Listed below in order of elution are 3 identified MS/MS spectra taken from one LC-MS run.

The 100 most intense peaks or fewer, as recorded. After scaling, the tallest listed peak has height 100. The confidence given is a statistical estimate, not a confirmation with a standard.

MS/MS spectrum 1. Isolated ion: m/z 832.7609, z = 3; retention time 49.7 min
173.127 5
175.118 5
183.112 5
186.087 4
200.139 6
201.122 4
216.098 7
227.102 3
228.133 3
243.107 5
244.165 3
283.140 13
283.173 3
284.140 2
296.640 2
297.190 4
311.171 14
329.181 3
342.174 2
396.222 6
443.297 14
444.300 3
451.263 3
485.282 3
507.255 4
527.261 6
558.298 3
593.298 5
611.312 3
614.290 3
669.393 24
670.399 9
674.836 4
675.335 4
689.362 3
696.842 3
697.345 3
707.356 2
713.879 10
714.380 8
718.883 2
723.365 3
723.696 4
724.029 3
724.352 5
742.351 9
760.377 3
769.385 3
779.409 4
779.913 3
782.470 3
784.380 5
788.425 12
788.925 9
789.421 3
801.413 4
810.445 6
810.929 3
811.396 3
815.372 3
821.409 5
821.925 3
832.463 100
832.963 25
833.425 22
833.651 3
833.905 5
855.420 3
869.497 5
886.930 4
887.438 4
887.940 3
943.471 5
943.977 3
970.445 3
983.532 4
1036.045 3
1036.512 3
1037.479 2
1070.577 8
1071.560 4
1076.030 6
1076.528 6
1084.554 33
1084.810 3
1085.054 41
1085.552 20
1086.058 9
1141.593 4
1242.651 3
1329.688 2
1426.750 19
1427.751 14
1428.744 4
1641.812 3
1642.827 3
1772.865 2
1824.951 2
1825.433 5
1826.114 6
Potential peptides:
#1 LSQPGQLMSQPSTASNSLPEPAKK 0.99
Peak labels:
443.297	y4
669.393	y6
782.470	y7
869.497	y8
983.532	y9
1070.577	y10
1141.593	y11
1242.651	y12
1329.688	y13
1426.750	y14
713.879	y14^2
1641.812	y16
821.409	y16^2
1772.865	y17
886.930	y17^2
943.471	y18^2
1036.045	y20^2
1084.554	y21^2
723.365	y21^3
201.122	b2
329.181	b3
611.312	b6
855.420	b8
769.385	y15-NH3^2
1076.030	y21-NH3^2
183.112	b2-H2O
311.171	b3-H2O
593.298	b6-H2O
707.356	b7-NH3
173.127	a2
186.087	internal GQ
200.139	internal AK
216.098	internal SQ
227.102	internal PE
283.140	internal QPG
297.190	internal PAK
396.222	internal PGQL
527.261	internal PGQLM
614.290	internal PGQLMS
284.140	internal QPG M+1
444.300	y4 M+1
670.399	y6 M+1
714.380	y14^2 M+1
723.696	y21^3 M+1
724.029	y21^3 M+2
887.438	y17^2 M+1
887.940	y17^2 M+2
943.977	y18^2 M+1
1076.528	y21-NH3^2 M+1
1085.054	y21^2 M+1
1085.552	y21^2 M+2
1086.058	y21^2 M+3
1427.751	y14 M+1
1428.744	y14 M+2
1642.827	y16 M+1

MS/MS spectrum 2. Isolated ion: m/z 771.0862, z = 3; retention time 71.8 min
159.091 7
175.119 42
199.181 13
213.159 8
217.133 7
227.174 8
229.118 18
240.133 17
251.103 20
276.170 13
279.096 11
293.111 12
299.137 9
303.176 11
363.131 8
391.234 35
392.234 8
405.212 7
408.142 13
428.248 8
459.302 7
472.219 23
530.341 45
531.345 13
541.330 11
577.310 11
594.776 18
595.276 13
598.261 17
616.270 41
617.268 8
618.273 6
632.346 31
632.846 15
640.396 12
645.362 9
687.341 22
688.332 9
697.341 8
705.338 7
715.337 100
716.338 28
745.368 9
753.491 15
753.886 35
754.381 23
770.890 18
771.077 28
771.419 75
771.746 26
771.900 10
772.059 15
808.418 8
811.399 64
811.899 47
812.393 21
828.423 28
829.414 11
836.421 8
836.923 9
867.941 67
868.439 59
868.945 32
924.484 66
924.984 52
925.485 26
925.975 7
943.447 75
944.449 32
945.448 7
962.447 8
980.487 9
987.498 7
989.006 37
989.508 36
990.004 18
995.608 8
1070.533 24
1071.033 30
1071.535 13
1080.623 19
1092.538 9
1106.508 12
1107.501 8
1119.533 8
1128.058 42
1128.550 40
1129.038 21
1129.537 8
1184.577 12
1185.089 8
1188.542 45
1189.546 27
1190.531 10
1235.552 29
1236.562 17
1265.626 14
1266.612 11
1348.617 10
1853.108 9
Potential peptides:
#1 KGEILVIIEKPEEQWWSAR 0.99
Peak labels:
175.119	y1
705.338	y5
962.447	y7
1188.542	y9
594.776	y9^2
836.421	y13^2
428.248	b4
541.330	b5
640.396	b6
753.491	b7
995.608	b9
687.341	y5-H2O
688.332	y5-NH3
771.077	p^3
159.091	imm(W)
595.276	y9^2 M+1
836.923	y13^2 M+1
1189.546	y9 M+1
Another precursor seems to contribute: FKEANNFLWPFK/2 at m/z 770.90, with b2 276.170, y3 391.234, b3 405.212, y4 577.310, y10 1265.626

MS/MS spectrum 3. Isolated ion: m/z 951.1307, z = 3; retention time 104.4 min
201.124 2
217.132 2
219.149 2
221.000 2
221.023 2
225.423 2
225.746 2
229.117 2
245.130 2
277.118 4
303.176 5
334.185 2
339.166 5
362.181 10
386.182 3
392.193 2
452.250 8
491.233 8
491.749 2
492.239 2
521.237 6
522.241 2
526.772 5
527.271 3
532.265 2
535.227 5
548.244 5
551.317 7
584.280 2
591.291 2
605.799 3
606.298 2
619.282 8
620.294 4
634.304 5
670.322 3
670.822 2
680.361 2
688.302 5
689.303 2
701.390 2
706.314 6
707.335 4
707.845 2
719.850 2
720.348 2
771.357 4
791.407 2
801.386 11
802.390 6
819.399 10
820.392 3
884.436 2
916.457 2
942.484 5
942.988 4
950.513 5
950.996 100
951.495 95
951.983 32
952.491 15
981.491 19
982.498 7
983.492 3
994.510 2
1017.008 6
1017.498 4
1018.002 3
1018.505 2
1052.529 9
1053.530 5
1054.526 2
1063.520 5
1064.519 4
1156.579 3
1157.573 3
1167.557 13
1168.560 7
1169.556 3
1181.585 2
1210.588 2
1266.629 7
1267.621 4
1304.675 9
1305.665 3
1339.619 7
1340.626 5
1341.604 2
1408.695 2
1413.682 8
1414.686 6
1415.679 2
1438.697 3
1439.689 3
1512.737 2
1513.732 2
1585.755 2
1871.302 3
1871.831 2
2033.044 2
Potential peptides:
#1 (-17.03)-QIHEGASLPFFEVFVDAPLHVCEQR 0.99
Peak labels:
303.176	y2
535.227	y4
634.304	y5
771.357	y6
386.182	y6^2
884.436	y7
981.491	y8
1052.529	y9
526.772	y9^2
1167.557	y10
584.280	y10^2
1266.629	y11
1413.682	y12
1512.737	y13
1017.008	y17^2
362.181	b3
491.233	b4
548.244	b5
619.282	b6
706.314	b7
819.399	b8
916.457	b9
1063.520	b10
532.265	b10^2
1210.588	b11
605.799	b11^2
1339.619	b12
670.322	b12^2
1438.697	b13
719.850	b13^2
1585.755	b14
688.302	b7-H2O
801.386	b8-H2O
334.185	a3
591.291	a6
791.407	a8
201.124	internal SL
217.132	internal PF-CO
229.117	internal EV
245.130	internal PF
277.118	internal FE
392.193	internal PFF
521.237	internal PFFE
492.239	b4 M+1
522.241	internal PFFE M+1
527.271	y9^2 M+1
606.298	b11^2 M+1
670.822	b12^2 M+1
689.303	b7-H2O M+1
720.348	b13^2 M+1
802.390	b8-H2O M+1
982.498	y8 M+1
1053.530	y9 M+1
1054.526	y9 M+2
1064.519	b10 M+1
1168.560	y10 M+1
1169.556	y10 M+2
1267.621	y11 M+1
1340.626	b12 M+1
1414.686	y12 M+1
1415.679	y12 M+2
1439.689	b13 M+1
1513.732	y13 M+1

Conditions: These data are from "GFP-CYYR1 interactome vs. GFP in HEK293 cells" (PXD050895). The analysed material came from Homo sapiens. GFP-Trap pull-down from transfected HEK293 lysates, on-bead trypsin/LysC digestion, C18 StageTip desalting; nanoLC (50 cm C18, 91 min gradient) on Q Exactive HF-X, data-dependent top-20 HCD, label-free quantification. Conditions of this sample: strain: HEK293; material: cell lysate; extract: GFP-Trap affinity pull-down. Digestion enzyme: trypsin. Precursors were fragmented using HCD; instrument: Q Exactive HF-X.